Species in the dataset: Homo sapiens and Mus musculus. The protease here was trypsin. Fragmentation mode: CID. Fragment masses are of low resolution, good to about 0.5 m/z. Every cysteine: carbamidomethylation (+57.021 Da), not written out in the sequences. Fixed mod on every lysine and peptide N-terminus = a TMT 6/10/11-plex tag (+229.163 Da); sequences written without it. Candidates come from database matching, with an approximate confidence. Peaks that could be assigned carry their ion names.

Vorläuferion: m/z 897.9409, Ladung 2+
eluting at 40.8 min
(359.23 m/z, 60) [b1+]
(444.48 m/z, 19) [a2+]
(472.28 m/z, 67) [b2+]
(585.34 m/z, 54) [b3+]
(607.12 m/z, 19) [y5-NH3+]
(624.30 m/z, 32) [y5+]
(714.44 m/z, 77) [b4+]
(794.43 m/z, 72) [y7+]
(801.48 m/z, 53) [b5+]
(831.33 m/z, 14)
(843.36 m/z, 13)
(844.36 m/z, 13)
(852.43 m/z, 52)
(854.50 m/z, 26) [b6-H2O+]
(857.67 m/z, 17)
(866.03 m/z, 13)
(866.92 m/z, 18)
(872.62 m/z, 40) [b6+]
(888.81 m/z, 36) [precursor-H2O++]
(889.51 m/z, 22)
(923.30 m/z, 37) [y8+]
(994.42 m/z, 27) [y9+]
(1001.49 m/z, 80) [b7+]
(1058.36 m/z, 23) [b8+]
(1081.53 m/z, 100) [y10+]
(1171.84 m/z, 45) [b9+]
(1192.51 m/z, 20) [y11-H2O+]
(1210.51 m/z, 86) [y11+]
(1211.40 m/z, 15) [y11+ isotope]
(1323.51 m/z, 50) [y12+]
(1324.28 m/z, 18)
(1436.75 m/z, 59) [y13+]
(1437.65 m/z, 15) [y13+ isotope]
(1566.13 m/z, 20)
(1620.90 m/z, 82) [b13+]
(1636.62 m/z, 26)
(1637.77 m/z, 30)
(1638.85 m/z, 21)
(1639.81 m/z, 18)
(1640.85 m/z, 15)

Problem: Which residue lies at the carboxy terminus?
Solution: Arginine, written R.

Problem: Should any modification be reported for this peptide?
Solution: Negative.

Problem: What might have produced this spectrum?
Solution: ELIESAEGICSSDR, probability 99%

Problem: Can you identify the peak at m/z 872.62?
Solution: That's b6+ at m/z 872.62, in other words the first 6 residues (ELIESA), charge 1+.